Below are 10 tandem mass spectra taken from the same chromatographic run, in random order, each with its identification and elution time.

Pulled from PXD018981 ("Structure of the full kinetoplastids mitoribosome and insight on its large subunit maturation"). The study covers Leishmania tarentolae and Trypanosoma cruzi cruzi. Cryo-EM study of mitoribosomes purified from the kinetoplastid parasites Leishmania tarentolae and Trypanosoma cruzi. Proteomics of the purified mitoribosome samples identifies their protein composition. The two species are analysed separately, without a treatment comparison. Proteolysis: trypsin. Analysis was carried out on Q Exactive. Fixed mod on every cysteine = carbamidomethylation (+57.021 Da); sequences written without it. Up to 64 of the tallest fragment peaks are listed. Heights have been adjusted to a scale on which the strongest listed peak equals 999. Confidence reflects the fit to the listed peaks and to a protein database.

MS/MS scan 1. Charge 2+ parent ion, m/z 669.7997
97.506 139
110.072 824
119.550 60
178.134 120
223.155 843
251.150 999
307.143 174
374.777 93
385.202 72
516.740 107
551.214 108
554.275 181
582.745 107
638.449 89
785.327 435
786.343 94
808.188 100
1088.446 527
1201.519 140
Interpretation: HLTAMPHDECK - 0.99
Peak annotations: imm(H) at 110.072; a2 at 223.155; b2 at 251.150; y2 at 307.143; b9^2+ at 516.740; y4 at 551.214; b5 at 554.275; y6 at 785.327; y9 at 1088.446; y10 at 1201.519
tR = 35.2 min

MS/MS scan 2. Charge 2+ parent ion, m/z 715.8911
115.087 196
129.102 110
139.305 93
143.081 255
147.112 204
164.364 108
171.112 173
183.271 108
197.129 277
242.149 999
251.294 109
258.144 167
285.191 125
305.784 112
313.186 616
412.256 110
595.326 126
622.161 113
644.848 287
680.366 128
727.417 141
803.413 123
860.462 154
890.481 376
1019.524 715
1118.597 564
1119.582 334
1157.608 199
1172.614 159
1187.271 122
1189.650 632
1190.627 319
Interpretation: AAVAVEYRPAQQK - 0.99
Peak annotations: a2 at 115.087; y1-18 at 129.102; b2 at 143.081; y1 at 147.112; int AV at 171.112; b3 at 242.149; y2-17 at 258.144; a4 at 285.191; b4 at 313.186; b5 at 412.256; y10^2+ at 595.326; y11^2+ at 644.848; y12^2+ at 680.366; y6 at 727.417; b8 at 860.462; y7 at 890.481; y8 at 1019.524; y9 at 1118.597; y10-17 at 1172.614; y10 at 1189.650
tR = 48.3 min

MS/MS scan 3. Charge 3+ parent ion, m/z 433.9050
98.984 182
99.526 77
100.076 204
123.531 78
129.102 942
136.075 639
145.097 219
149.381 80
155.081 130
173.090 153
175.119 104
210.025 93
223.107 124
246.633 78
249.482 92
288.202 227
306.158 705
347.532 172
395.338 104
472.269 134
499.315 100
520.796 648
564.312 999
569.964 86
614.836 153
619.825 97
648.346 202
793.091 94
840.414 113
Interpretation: ATSPERLQELR - 0.99
Peak annotations: a2 at 145.097; b2-18 at 155.081; b2 at 173.090; y1 at 175.119; y2 at 288.202; y8^3+ at 347.532; y7^2+ at 472.269; y8^2+ at 520.796; y9^2+ at 564.312; y10^2+ at 614.836
tR = 55.5 min

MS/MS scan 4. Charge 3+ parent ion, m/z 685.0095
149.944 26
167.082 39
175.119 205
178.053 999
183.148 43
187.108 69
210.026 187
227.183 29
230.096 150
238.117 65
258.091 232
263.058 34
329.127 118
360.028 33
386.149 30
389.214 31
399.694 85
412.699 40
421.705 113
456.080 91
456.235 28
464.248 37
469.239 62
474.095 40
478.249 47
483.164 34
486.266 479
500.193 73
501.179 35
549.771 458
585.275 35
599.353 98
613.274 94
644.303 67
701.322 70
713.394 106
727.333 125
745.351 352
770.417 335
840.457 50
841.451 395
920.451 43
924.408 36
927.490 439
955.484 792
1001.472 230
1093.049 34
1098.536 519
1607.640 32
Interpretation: DVGRSETPLPCAGNIPVDR - 0.99
Peak annotations: y1 at 175.119; a2 at 187.108; int PC-28 at 230.096; int PC at 258.091; int PCA at 329.127; int PCAG at 386.149; y3 at 389.214; b8-18^2+ at 412.699; b8^2+ at 421.705; y4-17 at 469.239; b9^2+ at 478.249; y4 at 486.266; int PCAGN at 500.193; y10^2+ at 549.771; y5 at 599.353; int PCAGNI at 613.274; b6 at 644.303; y6 at 713.394; b7-18 at 727.333; b7 at 745.351; y7 at 770.417; y8 at 841.451; a9 at 927.490; b9 at 955.484; y9 at 1001.472; y10 at 1098.536
tR = 90.3 min

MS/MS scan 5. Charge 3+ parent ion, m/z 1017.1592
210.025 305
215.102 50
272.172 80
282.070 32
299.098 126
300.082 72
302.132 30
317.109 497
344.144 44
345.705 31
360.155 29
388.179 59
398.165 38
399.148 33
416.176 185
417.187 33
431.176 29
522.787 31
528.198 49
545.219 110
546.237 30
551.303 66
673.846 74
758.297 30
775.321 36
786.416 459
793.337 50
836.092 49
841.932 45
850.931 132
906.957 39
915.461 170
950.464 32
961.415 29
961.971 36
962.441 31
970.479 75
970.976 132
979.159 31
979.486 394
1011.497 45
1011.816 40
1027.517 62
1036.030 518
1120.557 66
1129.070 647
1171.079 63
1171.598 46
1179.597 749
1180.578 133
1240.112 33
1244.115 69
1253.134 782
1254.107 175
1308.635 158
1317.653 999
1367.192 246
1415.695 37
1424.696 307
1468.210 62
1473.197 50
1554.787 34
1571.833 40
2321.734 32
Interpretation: NSDVEFTWLQEEPKNMGPWAYVRPR - 0.99
Peak annotations: int DV at 215.102; y2 at 272.172; b3-18 at 299.098; b3-17 at 300.082; int SDV at 302.132; b3 at 317.109; int DVE at 344.144; y5^2+ at 345.705; a4 at 388.179; b4-18 at 398.165; b4-17 at 399.148; b4 at 416.176; int SDVE at 431.176; y8^2+ at 522.787; b5-17 at 528.198; b5 at 545.219; y9^2+ at 551.303; y11^2+ at 673.846; b7-18 at 775.321; y13^2+ at 786.416; b7 at 793.337; y14-18^2+ at 841.932; y14^2+ at 850.931; y15-17^2+ at 906.957; y15^2+ at 915.461; b8-18 at 961.415; y16-18^2+ at 970.479; y16-17^2+ at 970.976; y16^2+ at 979.486; y17-17^2+ at 1027.517; y17^2+ at 1036.030; y18-17^2+ at 1120.557; y18^2+ at 1129.070; y19-17^2+ at 1171.079; y19^2+ at 1179.597; y20-18^2+ at 1244.115; y20^2+ at 1253.134; y21-18^2+ at 1308.635; y21^2+ at 1317.653; y22^2+ at 1367.192; y23-18^2+ at 1415.695; y23^2+ at 1424.696; y24^2+ at 1468.210; y13-17 at 1554.787; y13 at 1571.833
tR = 132.8 min

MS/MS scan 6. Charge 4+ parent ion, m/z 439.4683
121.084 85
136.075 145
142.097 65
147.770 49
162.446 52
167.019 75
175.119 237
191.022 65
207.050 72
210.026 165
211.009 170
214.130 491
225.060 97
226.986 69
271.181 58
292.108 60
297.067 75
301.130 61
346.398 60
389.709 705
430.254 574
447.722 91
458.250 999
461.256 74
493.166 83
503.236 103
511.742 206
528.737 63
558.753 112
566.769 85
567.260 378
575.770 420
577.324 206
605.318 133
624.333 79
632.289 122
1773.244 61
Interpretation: RGPFFQEDHYFRR - 0.99
Peak annotations: imm(Y) at 136.075; y1 at 175.119; b2 at 214.130; int HY at 301.130; y5^2+ at 389.709; a4 at 430.254; b4 at 458.250; y3-17 at 461.256; y7^2+ at 511.742; y8-18^2+ at 566.769; y8-17^2+ at 567.260; y8^2+ at 575.770; a5 at 577.324; b5 at 605.318
tR = 92.8 min

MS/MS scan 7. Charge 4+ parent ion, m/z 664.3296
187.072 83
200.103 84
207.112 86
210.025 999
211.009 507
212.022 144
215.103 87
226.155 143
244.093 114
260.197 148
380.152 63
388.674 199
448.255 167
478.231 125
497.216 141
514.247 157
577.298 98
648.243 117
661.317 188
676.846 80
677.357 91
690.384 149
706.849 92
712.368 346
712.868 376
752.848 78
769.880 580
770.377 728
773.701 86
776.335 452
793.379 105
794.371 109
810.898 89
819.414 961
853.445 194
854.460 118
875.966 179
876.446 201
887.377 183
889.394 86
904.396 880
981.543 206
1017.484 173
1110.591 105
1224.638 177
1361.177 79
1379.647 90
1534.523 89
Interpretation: KPCQFDQIVDAQNEKYIEGMLK - 0.99
Peak annotations: int DA at 187.072; int AQ at 200.103; int VD at 215.103; b2 at 226.155; int DQ at 244.093; y2 at 260.197; b6^2+ at 388.674; y4 at 448.255; b4-17 at 497.216; b4 at 514.247; y5 at 577.298; int PCQFD at 648.243; b5 at 661.317; y11^2+ at 676.846; y6 at 690.384; y12^2+ at 712.368; y12^2+ isotope at 712.868; y13^2+ at 769.880; y13^2+ isotope at 770.377; b6 at 776.335; y14-17^2+ at 810.898; y14^2+ at 819.414; y7 at 853.445; y15^2+ at 875.966; b7-17 at 887.377; b7 at 904.396; y8 at 981.543; b8 at 1017.484; y9 at 1110.591; y10 at 1224.638
tR = 129.4 min

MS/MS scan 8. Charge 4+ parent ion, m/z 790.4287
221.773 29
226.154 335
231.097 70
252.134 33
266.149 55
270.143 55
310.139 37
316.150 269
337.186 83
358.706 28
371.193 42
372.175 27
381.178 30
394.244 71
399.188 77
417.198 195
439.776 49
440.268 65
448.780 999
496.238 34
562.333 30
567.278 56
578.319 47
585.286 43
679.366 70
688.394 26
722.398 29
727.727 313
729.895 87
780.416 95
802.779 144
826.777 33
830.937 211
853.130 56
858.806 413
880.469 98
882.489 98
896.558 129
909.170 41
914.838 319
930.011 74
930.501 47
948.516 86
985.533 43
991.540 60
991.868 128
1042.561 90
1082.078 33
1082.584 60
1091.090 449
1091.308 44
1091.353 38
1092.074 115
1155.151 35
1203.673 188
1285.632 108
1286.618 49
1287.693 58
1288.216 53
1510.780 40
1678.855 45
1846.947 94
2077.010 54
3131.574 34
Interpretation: SVETPAPAPKPPQVVTTTTTGSDPRVRNVR - 0.99
Peak annotations: int PK at 226.154; int ET at 231.097; int TPA-18 at 252.134; int PAP at 266.149; int TPA at 270.143; b3 at 316.150; int PAPA at 337.186; int PAPK at 394.244; b4-18 at 399.188; b4 at 417.198; y7-17^2+ at 440.268; y7^2+ at 448.780; b5-18 at 496.238; int PAPAPK at 562.333; b6-18 at 567.278; y10^2+ at 578.319; b6 at 585.286; y12^2+ at 679.366; y20^3+ at 727.727; y13^2+ at 729.895; y14^2+ at 780.416; y22^3+ at 802.779; y15^2+ at 830.937; y24^3+ at 858.806; y16^2+ at 880.469; y25^3+ at 882.489; y7 at 896.558; y26^3+ at 914.838; y17^2+ at 930.011; y27^3+ at 948.516; y18-17^2+ at 985.533; y28^3+ at 991.540; y28^3+ isotope at 991.868; y19^2+ at 1042.561; y20-18^2+ at 1082.078; y20-17^2+ at 1082.584; y20^2+ at 1091.090; y21^2+ at 1155.151; y22^2+ at 1203.673; y24^2+ at 1287.693
tR = 76.2 min

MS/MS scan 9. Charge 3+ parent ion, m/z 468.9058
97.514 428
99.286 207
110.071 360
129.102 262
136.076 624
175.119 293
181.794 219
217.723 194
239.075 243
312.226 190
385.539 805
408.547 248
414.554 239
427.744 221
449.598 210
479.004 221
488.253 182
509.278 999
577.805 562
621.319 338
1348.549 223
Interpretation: YSHYVRPPTER - 0.99
Peak annotations: imm(H) at 110.071; imm(Y) at 136.076; y1 at 175.119; y9^3+ at 385.539; y7^2+ at 427.744; y8^2+ at 509.278; y9^2+ at 577.805; y10^2+ at 621.319
tR = 46.6 min

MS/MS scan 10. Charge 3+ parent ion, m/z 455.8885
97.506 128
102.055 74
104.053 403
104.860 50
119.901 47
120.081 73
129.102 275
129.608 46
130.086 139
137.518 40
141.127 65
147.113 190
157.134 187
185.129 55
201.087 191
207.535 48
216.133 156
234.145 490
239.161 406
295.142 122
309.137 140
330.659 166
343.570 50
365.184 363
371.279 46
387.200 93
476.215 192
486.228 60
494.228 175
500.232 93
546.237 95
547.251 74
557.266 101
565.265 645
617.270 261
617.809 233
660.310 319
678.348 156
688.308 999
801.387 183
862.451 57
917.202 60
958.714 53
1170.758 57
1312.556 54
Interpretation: MEREAALAEMSK - 0.99
Peak annotations: imm(E) at 102.055; imm(M) at 104.053; y1-18 at 129.102; y1-17 at 130.086; y1 at 147.113; int AL-28 at 157.134; int AL at 185.129; int EA at 201.087; y2-18 at 216.133; y2 at 234.145; b5^2+ at 309.137; y3 at 365.184; y4-18 at 476.215; int EREA at 486.228; y4 at 494.228; b4 at 546.237; y5-18 at 547.251; y5 at 565.265; b5 at 617.270; y11^2+ at 617.809; a6 at 660.310; y6 at 678.348; b6 at 688.308; b7 at 801.387
tR = 61.6 min